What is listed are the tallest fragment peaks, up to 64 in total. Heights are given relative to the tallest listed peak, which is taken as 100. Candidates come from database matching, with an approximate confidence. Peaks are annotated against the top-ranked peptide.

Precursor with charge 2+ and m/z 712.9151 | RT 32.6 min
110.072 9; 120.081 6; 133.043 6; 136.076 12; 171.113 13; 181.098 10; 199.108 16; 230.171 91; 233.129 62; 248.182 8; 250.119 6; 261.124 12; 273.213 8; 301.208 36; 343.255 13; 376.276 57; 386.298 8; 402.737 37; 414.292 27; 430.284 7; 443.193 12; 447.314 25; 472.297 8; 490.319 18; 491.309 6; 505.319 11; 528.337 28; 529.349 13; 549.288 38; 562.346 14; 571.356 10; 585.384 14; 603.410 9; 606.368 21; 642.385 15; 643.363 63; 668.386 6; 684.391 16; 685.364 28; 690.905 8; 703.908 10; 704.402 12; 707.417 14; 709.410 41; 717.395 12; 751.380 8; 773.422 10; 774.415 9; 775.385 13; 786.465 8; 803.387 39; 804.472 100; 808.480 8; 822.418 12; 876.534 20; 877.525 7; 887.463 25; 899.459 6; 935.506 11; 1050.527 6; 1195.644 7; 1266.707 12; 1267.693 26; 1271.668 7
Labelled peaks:
m/z 120.08: immonium F
m/z 230.17: tag ion
m/z 376.28: y1
m/z 490.32: y2
m/z 549.29: b3
m/z 603.41: y3
m/z 703.91: p-H2O++
m/z 704.40: p-NH3++
m/z 751.38: b5
m/z 822.42: b6
m/z 876.53: y6
m/z 935.51: b7
Proposed sequence: (+229.16)-GFDTTAINK(+229.16)
Confidence in the match: confident
Could also be: none
Modifications: a TMT 6/10/11-plex tag on the N-terminus and a TMT 6/10/11-plex tag on K9
Formula: C58[13C]8H107N13[15N]2O19
Calculated mass: 1423.8077 Da
Share of listed intensity explained: 24%
Backbone bonds with an ion: 5 of 8
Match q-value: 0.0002

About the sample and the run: The analysed material came from Rattus norvegicus. Recorded for this sample: material: adenohypophysis; multiplexed conditions: negative control and GnRH (gonadorelin) treated. Proteolysis: trypsin. Setup: Q Exactive HF, HCD.